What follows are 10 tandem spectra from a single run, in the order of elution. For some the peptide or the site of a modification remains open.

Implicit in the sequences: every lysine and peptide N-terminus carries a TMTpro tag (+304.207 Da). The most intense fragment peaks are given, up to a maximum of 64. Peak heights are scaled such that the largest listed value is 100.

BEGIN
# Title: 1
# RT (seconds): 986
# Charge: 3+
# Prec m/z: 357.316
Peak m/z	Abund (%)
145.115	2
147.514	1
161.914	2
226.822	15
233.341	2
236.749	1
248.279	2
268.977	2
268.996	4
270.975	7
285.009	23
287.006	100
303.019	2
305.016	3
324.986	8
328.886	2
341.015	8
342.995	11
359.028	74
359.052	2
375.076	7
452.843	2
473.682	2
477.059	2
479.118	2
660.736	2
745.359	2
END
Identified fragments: nothing assigned
Sequence: no peptide assigned

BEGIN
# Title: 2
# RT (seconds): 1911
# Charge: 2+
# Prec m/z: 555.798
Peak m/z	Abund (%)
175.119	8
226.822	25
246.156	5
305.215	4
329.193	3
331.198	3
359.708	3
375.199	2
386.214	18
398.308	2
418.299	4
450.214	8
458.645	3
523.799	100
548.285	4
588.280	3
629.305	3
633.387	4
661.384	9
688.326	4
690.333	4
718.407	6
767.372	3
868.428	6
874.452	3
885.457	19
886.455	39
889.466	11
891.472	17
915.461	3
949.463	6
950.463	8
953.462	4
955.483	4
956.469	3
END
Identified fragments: 175.119 is y1, 246.156 is y2, 305.215 is cleaved tag, 329.193 is y3-CH4SO, 386.214 is y4-CH4SO, 418.299 is b1, 450.214 is y4, 523.799 is p-CH4SO++, 629.305 is y6-CH4SO, 633.387 is a3, 661.384 is b3, 718.407 is b4
Sequence: LQDGM[Oxidation]AR
Match probability: 80%
Not ruled out: none found

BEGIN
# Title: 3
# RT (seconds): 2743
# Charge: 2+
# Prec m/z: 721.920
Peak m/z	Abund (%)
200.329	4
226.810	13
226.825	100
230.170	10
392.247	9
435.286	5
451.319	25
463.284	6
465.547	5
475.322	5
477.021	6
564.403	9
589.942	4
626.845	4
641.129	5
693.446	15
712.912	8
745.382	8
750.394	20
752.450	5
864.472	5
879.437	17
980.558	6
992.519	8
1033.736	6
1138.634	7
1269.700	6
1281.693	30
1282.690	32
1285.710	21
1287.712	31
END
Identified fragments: 392.247 is b1, 435.286 is a2, 451.319 is y1, 463.284 is b2, 564.403 is y2, 693.446 is y3, 712.912 is p-H2O++, 750.394 is b5, 879.437 is b6, 980.558 is y6, 992.519 is b7
Sequence: SATADEIK
Match probability: 85%
Not ruled out: none found
Calculated monoisotopic mass: 1441.8274 Da; Share of listed intensity explained: 30%

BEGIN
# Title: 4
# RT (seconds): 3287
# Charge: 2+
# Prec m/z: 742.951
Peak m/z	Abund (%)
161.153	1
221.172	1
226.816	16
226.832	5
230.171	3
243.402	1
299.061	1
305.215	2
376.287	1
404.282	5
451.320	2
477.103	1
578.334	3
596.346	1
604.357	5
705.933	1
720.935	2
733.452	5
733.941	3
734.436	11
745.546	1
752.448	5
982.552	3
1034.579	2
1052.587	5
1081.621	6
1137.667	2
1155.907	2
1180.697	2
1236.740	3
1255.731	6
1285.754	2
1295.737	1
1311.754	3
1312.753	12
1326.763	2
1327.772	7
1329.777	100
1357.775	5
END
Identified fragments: nothing assigned
Sequence: unknown

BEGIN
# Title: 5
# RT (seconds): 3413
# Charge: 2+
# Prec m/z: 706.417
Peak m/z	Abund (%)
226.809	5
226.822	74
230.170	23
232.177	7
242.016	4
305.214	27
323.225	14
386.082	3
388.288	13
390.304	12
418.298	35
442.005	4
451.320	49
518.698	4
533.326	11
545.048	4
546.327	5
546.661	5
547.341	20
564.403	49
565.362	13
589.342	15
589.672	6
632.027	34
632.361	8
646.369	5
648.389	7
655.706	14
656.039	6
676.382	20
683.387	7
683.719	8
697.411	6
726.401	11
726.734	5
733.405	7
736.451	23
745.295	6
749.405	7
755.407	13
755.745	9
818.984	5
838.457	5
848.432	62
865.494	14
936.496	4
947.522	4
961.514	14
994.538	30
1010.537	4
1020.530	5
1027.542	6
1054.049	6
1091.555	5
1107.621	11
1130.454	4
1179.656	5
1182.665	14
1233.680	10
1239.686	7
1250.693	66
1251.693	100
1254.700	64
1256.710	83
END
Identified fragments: 305.214 is cleaved tag, 390.304 is a1, 418.298 is b1, 451.320 is y1, 547.341 is b2, 564.403 is y2, 648.389 is a3, 676.382 is b3, 697.411 is p-H2O++, 733.405 is b4, 736.451 is y4, 848.432 is b5, 865.494 is y5, 961.514 is b6, 994.538 is y6
Sequence: LEEGDLK
Match probability: 90%
Not ruled out: none found
Calculated monoisotopic mass: 1410.8215 Da; Share of listed intensity explained: 33%

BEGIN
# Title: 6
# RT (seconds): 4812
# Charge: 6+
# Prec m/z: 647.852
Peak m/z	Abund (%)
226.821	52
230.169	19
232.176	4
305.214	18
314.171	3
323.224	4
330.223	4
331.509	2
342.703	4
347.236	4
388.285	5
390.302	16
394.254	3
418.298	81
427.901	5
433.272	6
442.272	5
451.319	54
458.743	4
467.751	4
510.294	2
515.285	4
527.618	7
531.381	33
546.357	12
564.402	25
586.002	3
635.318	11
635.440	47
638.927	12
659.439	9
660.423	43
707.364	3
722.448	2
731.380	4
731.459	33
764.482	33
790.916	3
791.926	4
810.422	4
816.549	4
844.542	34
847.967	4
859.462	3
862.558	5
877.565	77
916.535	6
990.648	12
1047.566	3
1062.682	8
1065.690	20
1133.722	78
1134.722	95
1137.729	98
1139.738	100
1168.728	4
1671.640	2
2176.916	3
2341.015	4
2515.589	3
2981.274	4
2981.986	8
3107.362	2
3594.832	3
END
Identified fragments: nothing assigned
Sequence: unknown

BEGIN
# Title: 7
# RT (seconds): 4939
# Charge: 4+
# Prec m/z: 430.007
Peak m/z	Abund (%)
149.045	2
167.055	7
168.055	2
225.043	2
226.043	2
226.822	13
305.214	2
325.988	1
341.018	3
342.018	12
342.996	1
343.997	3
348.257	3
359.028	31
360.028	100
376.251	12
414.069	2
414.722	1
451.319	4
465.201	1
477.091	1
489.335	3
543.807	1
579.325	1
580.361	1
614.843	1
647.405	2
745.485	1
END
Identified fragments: nothing assigned
Sequence: no confident match

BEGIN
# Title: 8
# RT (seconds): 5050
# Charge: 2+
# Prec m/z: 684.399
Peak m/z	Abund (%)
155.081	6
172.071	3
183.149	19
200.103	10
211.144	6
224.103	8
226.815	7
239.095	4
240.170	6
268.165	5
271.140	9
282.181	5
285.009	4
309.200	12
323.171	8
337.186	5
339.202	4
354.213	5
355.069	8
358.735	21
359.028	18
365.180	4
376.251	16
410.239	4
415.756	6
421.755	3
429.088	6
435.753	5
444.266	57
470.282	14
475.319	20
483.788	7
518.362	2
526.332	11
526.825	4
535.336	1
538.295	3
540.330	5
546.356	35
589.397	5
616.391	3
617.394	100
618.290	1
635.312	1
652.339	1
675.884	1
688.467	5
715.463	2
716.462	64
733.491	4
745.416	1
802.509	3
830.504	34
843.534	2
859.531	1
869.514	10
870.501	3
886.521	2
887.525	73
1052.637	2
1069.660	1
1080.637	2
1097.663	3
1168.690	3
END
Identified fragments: nothing assigned
Sequence: none found

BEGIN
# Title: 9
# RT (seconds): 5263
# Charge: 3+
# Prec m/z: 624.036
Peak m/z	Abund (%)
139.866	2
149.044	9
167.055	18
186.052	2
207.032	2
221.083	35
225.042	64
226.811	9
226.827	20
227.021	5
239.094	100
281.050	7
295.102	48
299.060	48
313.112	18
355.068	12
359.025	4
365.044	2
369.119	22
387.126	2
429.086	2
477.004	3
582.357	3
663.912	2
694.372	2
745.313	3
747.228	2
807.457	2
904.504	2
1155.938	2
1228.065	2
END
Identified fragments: nothing assigned
Sequence: unidentified

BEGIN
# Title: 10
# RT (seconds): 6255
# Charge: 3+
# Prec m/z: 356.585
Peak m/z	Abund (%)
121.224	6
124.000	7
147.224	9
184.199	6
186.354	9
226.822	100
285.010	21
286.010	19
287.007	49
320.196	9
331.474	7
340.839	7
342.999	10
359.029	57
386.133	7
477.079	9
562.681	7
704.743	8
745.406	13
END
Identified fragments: nothing assigned
Sequence: no peptide assigned

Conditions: The sample material stems from Bdellovibrio bacteriovorus HD100. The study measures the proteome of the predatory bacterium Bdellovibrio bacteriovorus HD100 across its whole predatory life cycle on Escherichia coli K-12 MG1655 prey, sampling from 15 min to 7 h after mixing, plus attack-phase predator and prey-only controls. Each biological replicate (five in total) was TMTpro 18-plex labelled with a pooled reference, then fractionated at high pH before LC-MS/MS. The sample: strain: HD100 and K-12 MG1655; material: cell pellet; genotype: wild type; medium: Ca/HEPES buffer. The peptides result from digestion with trypsin. Instrument: Orbitrap Fusion Lumos.